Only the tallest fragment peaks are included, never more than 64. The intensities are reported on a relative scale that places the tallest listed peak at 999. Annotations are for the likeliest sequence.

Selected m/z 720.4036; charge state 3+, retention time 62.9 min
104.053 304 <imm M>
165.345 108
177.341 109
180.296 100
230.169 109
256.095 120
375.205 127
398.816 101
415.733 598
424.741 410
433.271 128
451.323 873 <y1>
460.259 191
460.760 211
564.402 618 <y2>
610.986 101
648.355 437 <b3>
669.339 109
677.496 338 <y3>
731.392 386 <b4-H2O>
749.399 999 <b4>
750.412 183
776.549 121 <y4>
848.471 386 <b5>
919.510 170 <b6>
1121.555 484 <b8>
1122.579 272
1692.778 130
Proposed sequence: (tmtpro)-DLDTVASDMMVLLK(tmtpro) (very strong)
Modified residues: a TMTpro tag on the N-terminus and a TMTpro tag on K14
Elemental formula: C82[13C]14H165N17[15N]4O29S2
Precursor mass error: +0.7 ppm
Cleavages seen: 9 of 13
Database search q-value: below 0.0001
Protein: Retinoid-inducible serine carboxypeptidase (Scpep1, Q920A5)
Residues: 134-147
Taxon: Mus musculus
Order not shown by the fragments: D1-D3, S7-D8

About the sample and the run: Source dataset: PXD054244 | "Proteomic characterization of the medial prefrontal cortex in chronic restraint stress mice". Sample origin: Mus musculus. Conditions of this sample: material: medial prefrontal cortex. Digested with trypsin. Instrument = Orbitrap Fusion Lumos.